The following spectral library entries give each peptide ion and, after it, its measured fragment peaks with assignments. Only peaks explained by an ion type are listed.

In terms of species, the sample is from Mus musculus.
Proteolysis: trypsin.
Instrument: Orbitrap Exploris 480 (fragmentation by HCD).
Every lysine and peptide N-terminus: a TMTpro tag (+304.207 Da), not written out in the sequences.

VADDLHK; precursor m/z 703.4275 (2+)
305.216 990 tag ion
376.290 213 a1
404.285 713 b1
451.323 832 y1
588.383 614 y2
590.352 368 b3
701.467 486 y3
705.378 999 b4
818.463 374 b5
931.528 111 y5
955.526 186 b6
1002.563 234 y6
Confidence: 90%

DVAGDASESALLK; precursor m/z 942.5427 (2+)
305.216 262 tag ion
420.244 786 b1
451.323 999 y1
491.318 144 a2
519.314 469 b2
564.408 574 y2
590.352 418 b3
647.375 147 b4
677.493 402 y3
748.531 227 y4
762.401 809 b5
833.438 326 b6
835.563 322 y5
920.472 188 b7
933.532 107 parent-H2O++
964.608 114 y6
1021.518 72 a8
1031.505 56 b8-H2O
1049.515 335 b8
1051.640 175 y7
1108.548 64 a9
1118.538 77 b9-H2O
1122.677 293 y8
1136.547 321 b9
1179.586 77 a10
1189.574 205 b10-H2O
1207.585 443 b10
1292.671 88 a11
1294.726 174 y10
1320.670 494 b11
1365.764 163 y11
1433.755 262 b12
1464.836 109 y12
Confidence: 99%

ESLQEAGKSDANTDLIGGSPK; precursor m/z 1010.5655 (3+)
305.215 319 tag ion
434.260 295 b1
451.323 542 y1
521.292 137 b2
548.376 999 y2
635.408 162 y3
692.429 177 y4
726.426 158 b8++
749.453 614 y5
762.439 112 b4
862.538 171 y6
891.481 194 b5
892.484 217 b5 isotope
962.516 136 b6
1028.034 151 b14++
Confidence: 99%

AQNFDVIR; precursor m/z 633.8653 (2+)
120.081 214 Imm-F
158.093 102 y1-NH3
175.120 834 y1
271.178 140 y2-NH3
288.205 127 y2
305.216 92 tag ion
348.259 63 a1
370.248 61 y3-NH3
376.254 281 b1
377.148 73 int(NFD)
387.274 999 y3
485.275 78 y4-NH3
502.301 75 y4
504.315 177 b2
505.207 52 int(QNFD)
590.363 35 a3
618.357 268 b3
649.372 103 y5
737.432 41 a4
746.388 99 y6-NH3
763.415 74 y6
765.426 84 b4
873.461 34 y7-H2O
874.449 37 y7-NH3
880.455 746 b5
891.474 88 y7
951.533 42 a6
979.524 160 b6
Confidence: 99%